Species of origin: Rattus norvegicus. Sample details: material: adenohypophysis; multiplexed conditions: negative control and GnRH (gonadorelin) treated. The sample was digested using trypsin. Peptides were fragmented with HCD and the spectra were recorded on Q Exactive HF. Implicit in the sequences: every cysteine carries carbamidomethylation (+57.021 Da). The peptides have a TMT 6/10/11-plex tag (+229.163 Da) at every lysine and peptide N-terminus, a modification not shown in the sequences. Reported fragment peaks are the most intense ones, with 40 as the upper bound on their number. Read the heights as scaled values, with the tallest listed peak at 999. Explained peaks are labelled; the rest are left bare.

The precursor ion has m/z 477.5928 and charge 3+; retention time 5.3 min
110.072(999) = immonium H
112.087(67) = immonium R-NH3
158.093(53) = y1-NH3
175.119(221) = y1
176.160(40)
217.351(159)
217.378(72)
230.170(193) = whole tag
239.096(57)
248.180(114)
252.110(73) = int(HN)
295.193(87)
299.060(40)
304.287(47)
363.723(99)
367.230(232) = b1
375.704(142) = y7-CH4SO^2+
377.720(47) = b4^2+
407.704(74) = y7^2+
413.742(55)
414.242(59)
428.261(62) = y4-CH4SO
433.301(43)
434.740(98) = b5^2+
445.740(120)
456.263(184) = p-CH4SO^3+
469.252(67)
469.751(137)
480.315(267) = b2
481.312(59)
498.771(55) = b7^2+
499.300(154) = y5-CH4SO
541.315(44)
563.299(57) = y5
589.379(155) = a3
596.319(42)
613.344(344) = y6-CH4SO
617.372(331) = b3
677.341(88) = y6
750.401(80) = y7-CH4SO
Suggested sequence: HLHHNAGIM[Oxidation]R
Reliability: firm, 99%
Alternatives: none in contention
Chemical formula: C58[13C]4H100N21[15N]O15S
Calculated mass: 1429.7564 Da
Intensity explained: 75%
Bond coverage: 7 of 9
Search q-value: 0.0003
Source protein: Golgin B1 (Golgb1, G3V6A8)
Protein's organism: Rattus norvegicus
Order taken from the database: A6-G7, I8-M9